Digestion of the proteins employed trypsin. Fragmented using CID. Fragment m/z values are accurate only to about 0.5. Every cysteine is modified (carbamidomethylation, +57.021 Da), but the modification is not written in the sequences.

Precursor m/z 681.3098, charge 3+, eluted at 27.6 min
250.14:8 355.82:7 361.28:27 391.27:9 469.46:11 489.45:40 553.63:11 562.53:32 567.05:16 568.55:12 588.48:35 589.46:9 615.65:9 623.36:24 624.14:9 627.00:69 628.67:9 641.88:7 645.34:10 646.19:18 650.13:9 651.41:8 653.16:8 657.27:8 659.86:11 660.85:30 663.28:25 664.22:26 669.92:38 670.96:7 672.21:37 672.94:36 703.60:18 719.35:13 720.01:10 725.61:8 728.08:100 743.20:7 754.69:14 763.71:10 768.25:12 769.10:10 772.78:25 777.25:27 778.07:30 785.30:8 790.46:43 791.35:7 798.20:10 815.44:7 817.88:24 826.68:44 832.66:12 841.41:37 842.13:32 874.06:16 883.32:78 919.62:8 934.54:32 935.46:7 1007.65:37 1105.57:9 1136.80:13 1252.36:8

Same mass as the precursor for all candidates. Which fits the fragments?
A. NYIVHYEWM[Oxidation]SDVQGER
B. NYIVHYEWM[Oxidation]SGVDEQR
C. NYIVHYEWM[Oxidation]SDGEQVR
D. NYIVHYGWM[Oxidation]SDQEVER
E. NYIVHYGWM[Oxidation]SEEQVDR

(A)
Matched b and y ions: 20 for A, 16 for B, 17 for C, 9 for D and 10 for E.

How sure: 99%
Peaks accounted for: {"728.08": "b11^2+", "883.32": "y14^2+", "627.00": "y10^2+ or b9^2+", "826.68": "y13^2+", "790.46": "y7 or b6", "489.45": "y4", "841.41": "b13^2+", "588.48": "y5", "934.54": "b15^2+", "562.53": "y9^2+", "777.25": "y12^2+ or b12^2+", "361.28": "y3", "703.60": "y6", "874.06": "y14-H2O^2+", "832.66": "b13-H2O^2+", "469.46": "y8^2+", "1105.57": "b8", "391.27": "b3", "589.46": "y5 M+1", "919.62": "b7", "250.14": "a2"}